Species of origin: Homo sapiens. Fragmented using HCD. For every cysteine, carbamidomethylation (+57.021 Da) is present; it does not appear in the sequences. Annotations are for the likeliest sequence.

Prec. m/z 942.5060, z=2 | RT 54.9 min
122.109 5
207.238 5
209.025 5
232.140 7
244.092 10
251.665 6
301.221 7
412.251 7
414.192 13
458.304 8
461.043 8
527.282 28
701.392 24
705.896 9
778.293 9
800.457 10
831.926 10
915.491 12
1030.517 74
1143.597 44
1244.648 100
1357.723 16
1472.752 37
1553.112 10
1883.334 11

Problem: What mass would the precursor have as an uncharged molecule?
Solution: Mass (neutral) 1882.997 Da, computed as (m/z − 1.00728) × 2.

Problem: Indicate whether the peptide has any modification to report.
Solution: None to report.

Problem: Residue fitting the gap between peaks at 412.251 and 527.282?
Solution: Gap of 115.031 observed, consistent with residue mass 115.027 for aspartate (D).

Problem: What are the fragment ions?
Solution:
232.14,y2
458.30,y4
701.39,y6
800.46,y7
915.49,y8
1030.52,y9
1143.60,y10
1244.65,y11
1357.72,y12
1472.75,y13
412.25,b4
527.28,b5
244.09,internal-QD

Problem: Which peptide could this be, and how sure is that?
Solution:
* IGLQDITLDDVNEIIGR [99%]